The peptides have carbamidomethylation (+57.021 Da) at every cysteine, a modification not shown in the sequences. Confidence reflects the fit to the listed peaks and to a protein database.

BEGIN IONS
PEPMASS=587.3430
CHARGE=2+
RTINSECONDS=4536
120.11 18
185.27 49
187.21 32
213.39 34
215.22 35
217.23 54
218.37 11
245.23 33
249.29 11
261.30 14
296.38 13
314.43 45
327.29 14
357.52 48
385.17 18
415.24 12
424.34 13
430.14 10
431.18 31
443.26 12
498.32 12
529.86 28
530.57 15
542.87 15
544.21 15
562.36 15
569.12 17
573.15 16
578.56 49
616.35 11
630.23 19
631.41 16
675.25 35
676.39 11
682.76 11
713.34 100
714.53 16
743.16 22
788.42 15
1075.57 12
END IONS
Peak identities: y5 at 616.35, y6 +P at 713.34, y6++ at 357.52, y7++ +F at 431.18, b2 +LV at 213.39, b3 +T at 314.43, b3-H2O at 296.38, b4-H2O at 443.26, a2 at 185.27, precursor-H2O++ at 578.56, imm(F) at 120.11, y6 isotope at 714.53
Sequence: LVTFPWAALR
How sure: fairly confident
Competing matches: DVVAIIMAVNK picked at isotope +1 - doubtful
Mods: none | Molecular formula: C58H88N14O12 | Calculated monoisotopic mass: 1172.6706 Da | Matched intensity: 44% | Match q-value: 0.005 | From protein: Leucine-rich repeat, immunoglobulin-like domain and transmembrane domain-containing protein 1 (Lrit1, Q8K099) | Organism: Mus musculus | Neutral mass: 1172.671 Da

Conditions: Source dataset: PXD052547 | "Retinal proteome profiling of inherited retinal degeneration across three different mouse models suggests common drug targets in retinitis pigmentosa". Species of origin: Mus musculus. The study profiles the retinal proteome of three inherited retinal degeneration mouse models (rd10, RhoP23H/WT and Rpe65 knockout) against age- and sex-matched wild-type mice to find shared disease pathways and drug targets in retinitis pigmentosa. Cohorts were raised at two institutions and measured in three facilities with data-dependent or data-independent acquisition. The runs here are P23H heterozygous retinas from one data-dependent acquisition cohort. Sample conditions: material: retina; genotype: RhoP23H/WT heterozygous; health: retinitis pigmentosa model (autosomal dominant). Protein digestion was performed with trypsin. The instrument was Orbitrap Fusion Lumos, and the fragmentation method was HCD. Fragment m/z values are accurate only to about 0.5.